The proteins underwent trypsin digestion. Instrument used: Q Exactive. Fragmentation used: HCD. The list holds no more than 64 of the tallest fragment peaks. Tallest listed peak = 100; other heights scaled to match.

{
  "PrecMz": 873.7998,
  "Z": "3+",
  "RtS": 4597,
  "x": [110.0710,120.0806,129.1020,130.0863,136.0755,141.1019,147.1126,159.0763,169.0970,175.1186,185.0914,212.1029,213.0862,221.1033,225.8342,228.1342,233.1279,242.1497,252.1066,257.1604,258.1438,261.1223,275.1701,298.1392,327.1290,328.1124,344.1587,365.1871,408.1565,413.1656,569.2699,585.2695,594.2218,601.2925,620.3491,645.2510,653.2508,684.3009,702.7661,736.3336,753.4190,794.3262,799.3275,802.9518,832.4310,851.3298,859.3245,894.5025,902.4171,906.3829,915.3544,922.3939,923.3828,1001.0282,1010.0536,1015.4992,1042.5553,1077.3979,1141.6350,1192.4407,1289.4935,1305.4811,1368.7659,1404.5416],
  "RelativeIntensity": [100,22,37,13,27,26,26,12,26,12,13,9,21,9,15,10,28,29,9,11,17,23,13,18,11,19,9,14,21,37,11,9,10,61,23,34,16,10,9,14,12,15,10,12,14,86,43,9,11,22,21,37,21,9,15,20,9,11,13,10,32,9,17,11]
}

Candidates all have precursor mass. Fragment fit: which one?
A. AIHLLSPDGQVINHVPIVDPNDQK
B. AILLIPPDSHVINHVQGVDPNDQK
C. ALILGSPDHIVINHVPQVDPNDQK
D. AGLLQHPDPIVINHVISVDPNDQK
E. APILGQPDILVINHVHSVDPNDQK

Candidate D. Matching the b and y ions to the spectrum gives 4 for A, 4 for B, 4 for C, 15 for D and 6 for E.

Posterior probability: 0.99
Fragment annotation: {"imm(H)": 110.0710, "y5": 601.2925, "y1-H2O": 129.1020, "b3": 242.1497, "y1": 147.1126, "b6": 620.3491, "y9": 1015.4992, "y2-NH3": 258.1438, "b13": 1368.7659, "b19^2": 1010.0536, "b8": 832.4310, "y2": 275.1701, "y1-NH3": 130.0863, "b11": 1141.6350, "b14^2": 753.4190, "b15^2": 802.9518, "internal DPN": 327.1290, "y8": 902.4171, "y2-H2O": 257.1604, "y16^2": 894.5025, "b10": 1042.5553}